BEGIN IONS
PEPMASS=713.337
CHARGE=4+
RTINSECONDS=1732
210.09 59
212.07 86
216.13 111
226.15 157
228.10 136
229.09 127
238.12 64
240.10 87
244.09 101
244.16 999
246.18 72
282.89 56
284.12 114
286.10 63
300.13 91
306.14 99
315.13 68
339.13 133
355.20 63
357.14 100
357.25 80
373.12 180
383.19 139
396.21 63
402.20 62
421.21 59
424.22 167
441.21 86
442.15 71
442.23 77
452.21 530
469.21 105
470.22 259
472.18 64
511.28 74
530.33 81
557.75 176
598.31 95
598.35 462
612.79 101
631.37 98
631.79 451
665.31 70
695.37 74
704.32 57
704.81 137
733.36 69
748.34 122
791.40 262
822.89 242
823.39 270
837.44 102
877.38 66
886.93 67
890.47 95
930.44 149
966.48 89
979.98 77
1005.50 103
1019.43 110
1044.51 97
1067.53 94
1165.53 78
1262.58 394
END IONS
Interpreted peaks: 244.16 (y2) | 631.79 (y11 2+) | 1262.58 (y11) | 823.39 (y15 2+ iso1) | 791.40 (y7) | 822.89 (y15 2+) | 373.12 (internal PC(+57.02)D) | 226.15 (y2-H2O) | 930.44 (y17 2+) | 383.19 (internal PGEV) | 228.10 (b3-H2O) | 284.12 (internal PGE) | 1005.50 (y9) | 631.37 (y6) | 890.47 (y8) | 530.33 (y5) | 1165.53 (y10) | 979.98 (y18 2+) | 315.13 (b4-H2O) | 886.93 (y16 2+) | 472.18 (internal VPC(+57.02)D) | 396.21 (y7 2+)
Peptide call: ASSSSSEQQVSKPGEVPC(+57.02)DVC(+57.02)TGTKPK
Match confidence: 0.90
PTMs: carbamidomethylation on C18 and carbamidomethylation on C21; Chemical formula: C115H192N34O46S2; Calculated monoisotopic mass: 2849.3171 Da; Explained intensity: 47%; Neutral mass: 2849.319 Da; Order taken from the database: A1-Q9, P13-V16, G23-K25, P26-K27

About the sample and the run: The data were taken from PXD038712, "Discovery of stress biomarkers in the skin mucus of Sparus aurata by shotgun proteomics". The sample was taken from Sparus aurata. Sample conditions: material: skin mucus; treatment: hypoxia. Enzyme: trypsin. These spectra were measured on Q Exactive.